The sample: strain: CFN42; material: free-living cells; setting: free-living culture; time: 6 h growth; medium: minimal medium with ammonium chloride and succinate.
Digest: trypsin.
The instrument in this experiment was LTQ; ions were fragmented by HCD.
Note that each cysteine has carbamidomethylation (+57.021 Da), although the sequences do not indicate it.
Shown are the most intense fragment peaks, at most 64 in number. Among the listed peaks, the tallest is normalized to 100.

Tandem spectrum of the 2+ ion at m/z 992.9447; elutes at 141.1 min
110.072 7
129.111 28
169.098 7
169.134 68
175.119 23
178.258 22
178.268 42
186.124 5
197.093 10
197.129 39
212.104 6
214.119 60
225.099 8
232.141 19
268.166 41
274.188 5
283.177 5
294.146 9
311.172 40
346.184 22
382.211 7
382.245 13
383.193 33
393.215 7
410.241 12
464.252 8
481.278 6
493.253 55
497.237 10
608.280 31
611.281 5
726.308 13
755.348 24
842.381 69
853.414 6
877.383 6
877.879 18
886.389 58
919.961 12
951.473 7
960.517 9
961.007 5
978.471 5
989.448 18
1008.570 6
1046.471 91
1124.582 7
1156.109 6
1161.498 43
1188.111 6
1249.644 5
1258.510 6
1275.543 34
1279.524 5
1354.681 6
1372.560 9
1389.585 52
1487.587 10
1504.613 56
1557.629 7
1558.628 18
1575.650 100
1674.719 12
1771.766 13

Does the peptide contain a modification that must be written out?
No, none to report.

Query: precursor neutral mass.
1983.875 Da. Working: subtract the proton mass 1.00728 from the m/z, then multiply by 2.

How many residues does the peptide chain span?
Residue count: 18.

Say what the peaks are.
y1 +R (175.12), y2 +G (232.14), y3 +N (346.18), y4 +F (493.25), y5 +D (608.28), y6 +F (755.35), y7 +S (842.38), y8 +F (989.45), y9 +G (1046.47), y10 +D (1161.50), y11 +N (1275.54), y12 +N (1389.59), y13 +D (1504.61), y14 +A (1575.65), y15 +V (1674.72), y16 +P (1771.77), y16^2 (886.39), b2 +VN (214.12), b3 +P (311.17), b4 +V (410.24), b5 +A (481.28), y11-NH3 (1258.51), y12-NH3 (1372.56), y13-NH3 (1487.59), y14-H2O (1557.63), y14-NH3 (1558.63), y16-H2O^2 (877.38), y16-NH3^2 (877.88), b2-NH3 (197.09), b3-NH3 (294.15), b4-NH3 (393.22), b5-NH3 (464.25), a2 (186.12), a3 (283.18), a4 (382.25), internal PV-CO (169.13), internal PV (197.13), internal NP (212.10), internal PVA (268.17), internal NPVA (382.21), internal PVAD (383.19), internal PVADN (497.24), internal PVADNN (611.28)

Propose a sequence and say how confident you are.
VNPVADNNDGFSFDFNGR [99%]

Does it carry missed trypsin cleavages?
Count: 0.

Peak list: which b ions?
b2, b3, b4 and b5.

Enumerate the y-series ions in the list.
y1, y2, y3, y4, y5, y6, y7, y8, y9, y10, y11, y12, y13, y14, y15 and y16.

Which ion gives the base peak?
For m/z 1575.650, the assignment is y14: the last 14 residues (ADNNDGFSFDFNGR), charge 1+.